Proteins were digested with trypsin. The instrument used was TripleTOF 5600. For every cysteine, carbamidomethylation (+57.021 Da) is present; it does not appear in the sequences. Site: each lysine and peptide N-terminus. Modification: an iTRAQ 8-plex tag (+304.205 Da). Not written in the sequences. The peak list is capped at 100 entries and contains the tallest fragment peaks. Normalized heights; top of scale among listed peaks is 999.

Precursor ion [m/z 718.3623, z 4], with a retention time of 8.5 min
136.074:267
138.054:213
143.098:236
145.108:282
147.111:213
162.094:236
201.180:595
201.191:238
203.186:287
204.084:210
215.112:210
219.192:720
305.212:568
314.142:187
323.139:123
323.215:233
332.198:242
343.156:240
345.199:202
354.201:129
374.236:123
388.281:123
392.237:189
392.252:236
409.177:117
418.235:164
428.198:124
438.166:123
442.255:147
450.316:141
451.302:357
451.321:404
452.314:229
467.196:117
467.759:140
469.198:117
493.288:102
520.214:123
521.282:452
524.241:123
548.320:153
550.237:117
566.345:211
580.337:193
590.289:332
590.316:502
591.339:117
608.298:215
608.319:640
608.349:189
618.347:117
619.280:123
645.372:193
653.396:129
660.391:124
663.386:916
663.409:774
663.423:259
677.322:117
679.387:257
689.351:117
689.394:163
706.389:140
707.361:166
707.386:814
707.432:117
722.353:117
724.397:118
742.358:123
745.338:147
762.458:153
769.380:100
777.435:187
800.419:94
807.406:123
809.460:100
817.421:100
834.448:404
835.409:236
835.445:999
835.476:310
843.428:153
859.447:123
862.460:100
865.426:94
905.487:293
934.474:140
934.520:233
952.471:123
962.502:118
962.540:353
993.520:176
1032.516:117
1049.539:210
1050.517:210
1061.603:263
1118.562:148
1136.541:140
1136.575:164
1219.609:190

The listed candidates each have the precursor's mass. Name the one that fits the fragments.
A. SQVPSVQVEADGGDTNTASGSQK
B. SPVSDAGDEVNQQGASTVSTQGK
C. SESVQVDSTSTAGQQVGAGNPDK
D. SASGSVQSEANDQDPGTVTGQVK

Choice C (SESVQVDSTSTAGQQVGAGNPDK). Matched b and y ion counts: 2 for A, 2 for B, 18 for C and 2 for D.

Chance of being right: 0.99
Ions assigned: 305.212 is tag ion, 332.198 is y3++, 392.252 is b1, 451.321 is y1, 493.288 is a2, 521.282 is b2, 566.345 is y2, 590.316 is b3-H2O, 608.319 is b3, 663.409 is y3, 679.387 is a4, 707.386 is b4, 777.435 is y4, 817.421 is y14++, 834.448 is y5, 835.445 is b5, 859.447 is y15-NH3++, 905.487 is y6, 934.520 is b6, 962.502 is y7, 1032.516 is b7-NH3, 1049.539 is b7, 1061.603 is y8, 1118.562 is b8-H2O, 1136.575 is b8, 1219.609 is b9-H2O